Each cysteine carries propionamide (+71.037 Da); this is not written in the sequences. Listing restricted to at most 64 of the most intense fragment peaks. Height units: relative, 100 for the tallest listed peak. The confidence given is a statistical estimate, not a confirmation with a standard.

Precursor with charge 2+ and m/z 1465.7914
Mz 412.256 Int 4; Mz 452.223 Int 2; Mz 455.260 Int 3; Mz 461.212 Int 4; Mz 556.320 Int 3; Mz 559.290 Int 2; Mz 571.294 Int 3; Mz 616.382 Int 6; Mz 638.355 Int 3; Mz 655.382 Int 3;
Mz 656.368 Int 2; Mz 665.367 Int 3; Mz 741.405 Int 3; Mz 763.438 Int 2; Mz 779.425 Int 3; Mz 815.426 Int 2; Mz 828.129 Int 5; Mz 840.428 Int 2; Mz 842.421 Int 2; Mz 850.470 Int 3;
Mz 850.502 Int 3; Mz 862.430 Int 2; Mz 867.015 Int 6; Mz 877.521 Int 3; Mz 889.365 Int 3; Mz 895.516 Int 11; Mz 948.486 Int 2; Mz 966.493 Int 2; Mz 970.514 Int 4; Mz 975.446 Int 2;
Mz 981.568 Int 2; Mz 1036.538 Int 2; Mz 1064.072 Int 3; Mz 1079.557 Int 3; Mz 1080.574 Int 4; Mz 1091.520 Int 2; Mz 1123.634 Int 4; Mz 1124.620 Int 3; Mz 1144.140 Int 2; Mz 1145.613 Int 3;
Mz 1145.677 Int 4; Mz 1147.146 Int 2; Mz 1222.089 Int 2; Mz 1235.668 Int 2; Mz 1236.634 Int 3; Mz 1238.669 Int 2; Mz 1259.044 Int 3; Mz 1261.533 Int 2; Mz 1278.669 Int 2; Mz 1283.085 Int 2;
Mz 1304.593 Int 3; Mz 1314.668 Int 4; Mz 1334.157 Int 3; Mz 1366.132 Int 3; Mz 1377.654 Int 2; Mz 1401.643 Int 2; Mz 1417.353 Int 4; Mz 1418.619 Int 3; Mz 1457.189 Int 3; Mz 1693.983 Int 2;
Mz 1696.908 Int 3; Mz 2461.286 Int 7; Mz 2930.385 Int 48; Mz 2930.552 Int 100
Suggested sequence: IQVNDLLVEVDGTSLVGVTQSFAASVLR
Posterior probability: 0.90
Alternative assignments: none
Modified residues: none
Formula: C129H216N34O43
Matched intensity: 14%
Cleavages seen: 9 of 27
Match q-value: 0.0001
Protein match: Neurabin-2 (PPP1R9B, Q96SB3)
Position in protein: 543-570
Species: Homo sapiens
Fragment matches:
455.26: b4
616.38: y6
665.37: b6-H2O
763.44: y7
779.43: b7-NH3
850.47: y8
877.52: b8-H2O
895.52: b8
1123.63: b10
1124.62: y22 2+
1235.67: y12
1238.67: b11
1278.67: b12-NH3

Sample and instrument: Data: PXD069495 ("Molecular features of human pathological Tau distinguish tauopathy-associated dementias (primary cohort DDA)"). The sample was prepared from Homo sapiens. The digesting enzyme was trypsin. MS instrument: timsTOF Pro.